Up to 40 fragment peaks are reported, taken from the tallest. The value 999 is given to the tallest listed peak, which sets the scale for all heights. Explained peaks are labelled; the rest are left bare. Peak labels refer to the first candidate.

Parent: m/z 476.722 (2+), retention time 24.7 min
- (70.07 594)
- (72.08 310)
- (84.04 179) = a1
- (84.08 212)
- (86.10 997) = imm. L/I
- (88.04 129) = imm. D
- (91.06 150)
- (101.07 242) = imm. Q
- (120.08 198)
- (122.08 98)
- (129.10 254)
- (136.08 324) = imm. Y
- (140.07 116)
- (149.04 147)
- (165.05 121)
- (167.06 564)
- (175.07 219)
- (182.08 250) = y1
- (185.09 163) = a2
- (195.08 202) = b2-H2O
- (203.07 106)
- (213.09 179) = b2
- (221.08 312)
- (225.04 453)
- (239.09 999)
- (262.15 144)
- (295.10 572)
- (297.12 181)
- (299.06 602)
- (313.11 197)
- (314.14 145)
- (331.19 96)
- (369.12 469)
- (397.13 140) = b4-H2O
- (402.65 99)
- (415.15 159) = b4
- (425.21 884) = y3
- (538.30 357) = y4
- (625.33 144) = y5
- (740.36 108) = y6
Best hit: (pyro)-QTDSISRY (prob. 99%)
Elemental formula: C40H61N11O16; Calculated monoisotopic mass: 951.4298 Da; Cleavages seen: 5 of 7; Protein match: Protein phosphatase 1 regulatory subunit 12A (PPP1R12A, O14974); Residues the ladder does not order: Q1-T2, S6-R7

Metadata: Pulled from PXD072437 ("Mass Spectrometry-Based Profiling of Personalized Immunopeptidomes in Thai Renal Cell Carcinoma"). Taxonomy: Homo sapiens. Sample conditions: material: kidney tumour tissue; clinical group: renal cell carcinoma; extract: HLA class I immunopeptides (W6/32 immunoprecipitation); fraction: 11. Peptides analyzed as is, no protease digest. Which instrument? Q Exactive HF.